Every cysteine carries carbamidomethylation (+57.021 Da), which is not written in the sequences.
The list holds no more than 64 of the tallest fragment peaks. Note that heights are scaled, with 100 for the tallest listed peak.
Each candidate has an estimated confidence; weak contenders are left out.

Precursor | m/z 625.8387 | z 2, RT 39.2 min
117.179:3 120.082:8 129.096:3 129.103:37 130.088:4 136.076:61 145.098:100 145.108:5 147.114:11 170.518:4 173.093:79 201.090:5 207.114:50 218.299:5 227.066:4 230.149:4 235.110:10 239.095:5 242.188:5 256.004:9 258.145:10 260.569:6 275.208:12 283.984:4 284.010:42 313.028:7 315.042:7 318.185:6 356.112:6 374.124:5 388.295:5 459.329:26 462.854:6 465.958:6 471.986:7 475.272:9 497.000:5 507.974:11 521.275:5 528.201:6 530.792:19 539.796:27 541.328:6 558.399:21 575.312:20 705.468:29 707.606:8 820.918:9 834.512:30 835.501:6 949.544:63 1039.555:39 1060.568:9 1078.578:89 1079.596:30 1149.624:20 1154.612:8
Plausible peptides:
1. TAEN[Deamidated]EFVALKK: high
Modified residues: deamidation on N4
Formula: C56H91N13O19
Calculated mass: 1249.6554 Da
Intensity explained: 63%
Bonds covered: 10 of 10
Order not fixed by the main ion series: none
Annotation:
120.082	Imm-F
129.103	y_1-H2O
130.088	y_1-NH3
145.098	a_2
147.114	y_1
173.093	b_2
201.090	int(AE)
242.188	int(LK)
275.208	y_2
318.185	int(FVA)
356.112	int(EN[Deamidated]E-H2O)
374.124	int(EN[Deamidated]E)
388.295	y_3
459.329	y_4
475.272	y_8²⁺
528.201	b_5-H2O
530.792	y_9-H2O²⁺
539.796	y_9²⁺
558.399	y_5
575.312	y_10²⁺
705.468	y_6
834.512	y_7
949.544	y_8
1060.568	y_9-H2O
1078.578	y_9
1149.624	y_10

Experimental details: Taxon: Homo sapiens. MS2 fragmentation method: HCD.